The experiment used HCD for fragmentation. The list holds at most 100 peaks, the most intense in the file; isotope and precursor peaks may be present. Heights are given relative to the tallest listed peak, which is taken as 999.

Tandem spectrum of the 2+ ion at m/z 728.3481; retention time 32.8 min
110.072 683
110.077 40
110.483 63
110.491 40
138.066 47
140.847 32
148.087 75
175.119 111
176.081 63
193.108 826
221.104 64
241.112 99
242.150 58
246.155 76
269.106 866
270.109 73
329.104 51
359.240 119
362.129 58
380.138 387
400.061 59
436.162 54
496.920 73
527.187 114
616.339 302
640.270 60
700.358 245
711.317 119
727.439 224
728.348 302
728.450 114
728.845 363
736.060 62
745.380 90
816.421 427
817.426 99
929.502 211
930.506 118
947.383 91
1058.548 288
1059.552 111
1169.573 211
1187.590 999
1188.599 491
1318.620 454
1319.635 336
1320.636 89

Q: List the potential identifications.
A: HMEELAEQEIAR
Assignment confidence: 99%

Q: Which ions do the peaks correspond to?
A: y1 175.12, y2 246.16, y3 359.24, y5 616.34, y6 745.38, y7 816.42, y8 929.50, y9 1058.55, y10 1187.59, y11 1318.62, b2 269.11, b4 527.19, b5 640.27, b6 711.32, y10-H2O 1169.57, b3-H2O 380.14, a2 241.11, precursor++ 728.35, immonium H 110.07, b2 13C 270.11, precursor++ 13C 728.85, y7 13C 817.43, y8 13C 930.51, y9 13C 1059.55, y10 13C 1188.60, y11 13C 1319.64, y11 13C2 1320.64

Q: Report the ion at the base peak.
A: That peak, m/z 1187.590, is y10: the last 10 residues (EELAEQEIAR), charge 1+.

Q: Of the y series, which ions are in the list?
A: y1, y2, y3, y5, y6, y7, y8, y9, y10 and y11.